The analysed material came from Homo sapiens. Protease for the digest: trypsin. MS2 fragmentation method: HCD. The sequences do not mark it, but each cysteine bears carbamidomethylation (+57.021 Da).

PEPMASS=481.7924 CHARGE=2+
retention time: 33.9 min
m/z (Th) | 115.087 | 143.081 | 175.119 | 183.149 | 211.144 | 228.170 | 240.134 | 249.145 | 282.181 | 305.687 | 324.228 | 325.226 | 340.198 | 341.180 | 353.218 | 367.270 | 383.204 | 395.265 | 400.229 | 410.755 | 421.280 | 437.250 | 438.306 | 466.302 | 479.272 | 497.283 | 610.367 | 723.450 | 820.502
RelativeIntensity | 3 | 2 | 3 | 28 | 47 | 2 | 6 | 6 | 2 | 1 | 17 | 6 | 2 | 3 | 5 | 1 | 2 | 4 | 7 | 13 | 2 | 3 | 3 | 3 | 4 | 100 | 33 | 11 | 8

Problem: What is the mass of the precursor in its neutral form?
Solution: The value is 961.570 Da, the product of (m/z − 1.00728) and 2.

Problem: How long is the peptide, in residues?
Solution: 10 amino acid residues.

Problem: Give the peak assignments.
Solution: [(175.119, "y1"), (400.229, "y4"), (497.283, "y5"), (249.145, "y5^2"), (610.367, "y6"), (305.687, "y6^2"), (723.450, "y7"), (820.502, "y8"), (410.755, "y8^2"), (143.081, "b2"), (240.134, "b3"), (353.218, "b4"), (466.302, "b5"), (383.204, "y4-NH3"), (115.087, "a2"), (325.226, "a4"), (438.306, "a5"), (183.149, "int(PL-CO)"), (211.144, "int(PL)"), (282.181, "int(APL)"), (324.228, "int(PLL)"), (395.265, "int(APLL)"), (421.280, "int(PLLP)")]

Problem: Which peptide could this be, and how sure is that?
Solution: AAPLLPPGAR (very high, 99%)

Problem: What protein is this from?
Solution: Probable E3 ubiquitin-protein ligase DTX3 (DTX3, Q8N9I9), residues 127 to 136.

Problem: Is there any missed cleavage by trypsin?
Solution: It has none.

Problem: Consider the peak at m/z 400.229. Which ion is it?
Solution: The peak at m/z 400.229 comes from y4, that is, the last 4 residues (PGAR), charge 1+.